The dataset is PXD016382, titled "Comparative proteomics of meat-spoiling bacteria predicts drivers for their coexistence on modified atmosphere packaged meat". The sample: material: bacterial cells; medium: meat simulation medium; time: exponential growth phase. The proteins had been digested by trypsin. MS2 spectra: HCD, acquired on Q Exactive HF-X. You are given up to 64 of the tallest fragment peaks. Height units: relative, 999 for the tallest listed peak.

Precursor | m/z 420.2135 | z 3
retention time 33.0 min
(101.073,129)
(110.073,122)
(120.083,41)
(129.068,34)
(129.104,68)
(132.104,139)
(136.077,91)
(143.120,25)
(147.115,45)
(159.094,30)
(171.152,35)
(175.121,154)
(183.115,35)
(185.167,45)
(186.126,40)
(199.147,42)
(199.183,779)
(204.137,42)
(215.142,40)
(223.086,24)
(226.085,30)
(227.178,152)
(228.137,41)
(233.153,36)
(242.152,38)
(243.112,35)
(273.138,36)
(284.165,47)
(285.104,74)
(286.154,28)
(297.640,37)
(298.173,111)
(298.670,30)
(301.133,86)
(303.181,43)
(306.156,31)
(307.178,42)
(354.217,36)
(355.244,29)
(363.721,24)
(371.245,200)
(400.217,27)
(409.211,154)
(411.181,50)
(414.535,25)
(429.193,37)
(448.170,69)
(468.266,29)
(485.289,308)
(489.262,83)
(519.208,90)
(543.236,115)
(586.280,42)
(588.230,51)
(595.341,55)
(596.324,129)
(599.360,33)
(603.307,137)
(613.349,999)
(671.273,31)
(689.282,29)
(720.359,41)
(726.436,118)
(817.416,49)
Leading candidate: HYQNINWQR - secure, 99%
Modifications: none
Theoretical neutral mass: 1257.6003 Da
Share of listed intensity explained: 21%
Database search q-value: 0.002
Taxon: Leuconostoc gasicomitatum
Annotated peaks:
175.121  y1
303.181  y2
489.262  y3
603.307  y4
301.133  b2
429.193  b3
543.236  b4
286.154  y2-NH3
586.280  y4-NH3
411.181  b3-H2O
273.138  a2
414.535  precursor-NH3 3+
101.073  Q immonium
110.073  H immonium
136.077  Y immonium
159.094  W immonium
Probably mixed in: LIQNPVR, charge 2, m/z 420.26; its peaks: b2 227.178, y3 371.245, y4 485.289, y5 613.349, y6 726.436